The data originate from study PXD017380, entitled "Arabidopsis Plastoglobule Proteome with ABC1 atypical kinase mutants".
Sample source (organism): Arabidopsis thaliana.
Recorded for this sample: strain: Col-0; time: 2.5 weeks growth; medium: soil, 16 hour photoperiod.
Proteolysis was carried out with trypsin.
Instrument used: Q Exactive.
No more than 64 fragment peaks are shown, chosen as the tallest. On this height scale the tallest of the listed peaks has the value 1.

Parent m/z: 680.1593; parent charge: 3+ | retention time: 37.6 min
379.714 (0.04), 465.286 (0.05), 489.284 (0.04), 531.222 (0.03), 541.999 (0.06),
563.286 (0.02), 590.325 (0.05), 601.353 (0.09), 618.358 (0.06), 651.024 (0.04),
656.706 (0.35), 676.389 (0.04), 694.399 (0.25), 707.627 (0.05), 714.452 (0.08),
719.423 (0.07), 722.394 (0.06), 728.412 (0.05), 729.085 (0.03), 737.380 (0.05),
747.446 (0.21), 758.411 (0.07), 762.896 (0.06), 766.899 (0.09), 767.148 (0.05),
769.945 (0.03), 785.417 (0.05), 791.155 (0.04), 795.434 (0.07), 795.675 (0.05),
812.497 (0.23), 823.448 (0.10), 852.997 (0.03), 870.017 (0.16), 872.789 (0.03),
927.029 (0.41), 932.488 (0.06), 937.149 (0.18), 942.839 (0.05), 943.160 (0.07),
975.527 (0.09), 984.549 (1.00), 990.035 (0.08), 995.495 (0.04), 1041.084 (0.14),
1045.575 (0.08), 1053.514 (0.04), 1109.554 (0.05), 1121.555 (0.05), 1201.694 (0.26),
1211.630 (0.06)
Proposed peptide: unassigned
Measured neutral mass: 2037.456 Da